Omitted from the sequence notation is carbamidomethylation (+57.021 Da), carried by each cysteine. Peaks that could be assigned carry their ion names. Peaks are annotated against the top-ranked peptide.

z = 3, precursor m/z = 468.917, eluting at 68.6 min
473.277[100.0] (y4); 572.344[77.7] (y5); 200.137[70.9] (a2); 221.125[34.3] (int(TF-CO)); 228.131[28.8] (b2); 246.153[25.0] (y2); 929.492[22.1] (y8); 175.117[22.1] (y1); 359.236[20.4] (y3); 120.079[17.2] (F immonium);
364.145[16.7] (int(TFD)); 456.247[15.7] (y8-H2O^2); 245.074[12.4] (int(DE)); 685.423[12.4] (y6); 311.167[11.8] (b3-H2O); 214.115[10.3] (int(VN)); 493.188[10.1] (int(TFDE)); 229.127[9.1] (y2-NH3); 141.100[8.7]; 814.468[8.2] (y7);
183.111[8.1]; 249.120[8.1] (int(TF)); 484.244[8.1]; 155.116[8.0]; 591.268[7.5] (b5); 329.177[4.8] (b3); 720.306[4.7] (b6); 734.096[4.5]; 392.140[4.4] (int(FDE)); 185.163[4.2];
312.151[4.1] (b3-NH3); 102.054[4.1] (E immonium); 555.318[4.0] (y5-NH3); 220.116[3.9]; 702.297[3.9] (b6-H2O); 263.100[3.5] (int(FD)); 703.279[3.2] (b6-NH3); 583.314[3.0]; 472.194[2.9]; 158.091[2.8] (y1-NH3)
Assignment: NITFDEIVNIAR
Confidence in the match: 99%
Modified residues: none; Theoretical neutral mass: 1403.7409 Da; Share of listed intensity explained: 92%; Backbone bonds with an ion: 10 of 11; Organism: Homo sapiens; Order taken from the database: N1-I2

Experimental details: Sample origin: Homo sapiens. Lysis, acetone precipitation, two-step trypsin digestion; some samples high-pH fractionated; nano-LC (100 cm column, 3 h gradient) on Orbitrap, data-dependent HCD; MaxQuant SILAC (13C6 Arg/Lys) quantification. Sample conditions: strain: HCA2-hTert; material: primary fibroblasts; genotype: wild type; treatment: heavy SILAC labeling (13C6 Arg, 13C6 Lys); time: 4 days of labeling; medium: SILAC MEM with 15% dialyzed FBS; setting: confluent quiescent culture; fraction: 5. MS2 fragmentation method: HCD.